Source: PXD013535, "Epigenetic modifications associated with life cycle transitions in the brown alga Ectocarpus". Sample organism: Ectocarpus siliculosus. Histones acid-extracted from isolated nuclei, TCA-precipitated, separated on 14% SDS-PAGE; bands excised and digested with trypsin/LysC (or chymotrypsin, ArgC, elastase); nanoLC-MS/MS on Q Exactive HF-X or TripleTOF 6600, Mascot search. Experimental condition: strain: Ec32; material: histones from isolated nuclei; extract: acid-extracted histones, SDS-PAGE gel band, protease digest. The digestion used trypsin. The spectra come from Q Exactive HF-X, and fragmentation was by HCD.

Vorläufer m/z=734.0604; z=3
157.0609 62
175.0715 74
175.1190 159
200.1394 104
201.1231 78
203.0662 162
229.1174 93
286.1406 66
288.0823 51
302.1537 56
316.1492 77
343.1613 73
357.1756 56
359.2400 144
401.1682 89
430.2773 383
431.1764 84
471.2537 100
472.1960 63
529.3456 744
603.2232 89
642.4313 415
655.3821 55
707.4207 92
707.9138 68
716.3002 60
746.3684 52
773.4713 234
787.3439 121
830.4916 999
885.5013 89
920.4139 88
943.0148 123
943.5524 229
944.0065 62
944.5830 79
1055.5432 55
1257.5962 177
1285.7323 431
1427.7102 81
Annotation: [(830.4916, "y(8)"), (529.3456, "y(5)"), (1285.7323, "y(13)"), (642.4313, "y(6)"), (430.2773, "y(4)"), (773.4713, "y(7)"), (1257.5962, "b(13)"), (203.0662, "b(2)"), (175.1190, "y(1)"), (359.2400, "y(3)"), (943.0148, "y(19)^2"), (787.3439, "b(8)"), (200.1394, "AK internal"), (229.1174, "DL internal"), (707.4207, "y(14)^2"), (401.1682, "DLDG internal"), (603.2232, "b(6)"), (885.5013, "y(18)^2"), (431.1764, "b(4)"), (1427.7102, "b(15)"), (201.1231, "DL-CO internal"), (316.1492, "b(3)"), (175.0715, "a(2)"), (343.1613, "PSSA internal"), (286.1406, "LDG internal"), (302.1537, "IGM internal"), (357.1756, "GDLA internal"), (288.0823, "DGD internal")]
Peptide call: SDLDGDLAKPSSAIGMIVAALR (very high, 99%)
Modified residues: none | Chemical formula: C94H162N26O32S | Theoretical neutral mass: 2199.1569 Da | Mass error: +1.1 ppm | Explained intensity: 85% | Backbone bonds with an ion: 14 of 21 | Protein: mannitol 2-dehydrogenase (Esi_0135_0010, D7FJL9) | Neutral mass: 2199.159 Da | Residues whose order the peaks leave open: S1-D2, G5-D6, L7-A8, P10-A13, A20-L21